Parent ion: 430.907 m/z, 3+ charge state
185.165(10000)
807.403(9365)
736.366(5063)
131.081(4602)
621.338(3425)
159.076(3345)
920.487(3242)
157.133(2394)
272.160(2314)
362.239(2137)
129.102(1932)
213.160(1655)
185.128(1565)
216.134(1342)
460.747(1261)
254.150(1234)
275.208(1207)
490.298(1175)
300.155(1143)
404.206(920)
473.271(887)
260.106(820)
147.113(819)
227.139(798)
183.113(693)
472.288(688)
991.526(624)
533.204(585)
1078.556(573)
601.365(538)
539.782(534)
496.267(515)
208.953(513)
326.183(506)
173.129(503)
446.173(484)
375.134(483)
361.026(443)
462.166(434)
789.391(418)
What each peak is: 129.102 is y1-H2O | 131.081 is internal SA-CO | 147.113 is y1 | 157.133 is internal AL-CO | 159.076 is internal SA | 185.128 is internal AL | 185.165 is a2 | 213.160 is b2 | 216.134 is internal SK | 254.150 is internal ISA-H2O | 260.106 is internal MQ | 272.160 is internal ISA | 275.208 is y2 | 300.155 is internal LAD | 362.239 is y3 | 375.134 is internal DMQ | 404.206 is y7++ | 446.173 is internal ADMQ | 460.747 is y8++ | 462.166 is internal DMQS | 472.288 is y4-H2O | 473.271 is y4-NH3 | 490.298 is y4 | 496.267 is y9++ | 539.782 is y10++ | 621.338 is y5 | 736.366 is y6 | 789.391 is y7-H2O | 807.403 is y7 | 920.487 is y8 | 991.526 is y9 | 1078.556 is y10
Call: VISALADMQSKK
Conf.: very strong, 99%
Mods: none; Formula: C55H99N15O18S; Calculated monoisotopic mass: 1289.7013 Da; Intensity explained: 94%; Protein match: Kinesin-like protein KIF1C (KIF1C, O43896); Measured neutral mass: 1289.699 Da

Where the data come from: Digestion: trypsin. Instrument: Orbitrap Fusion.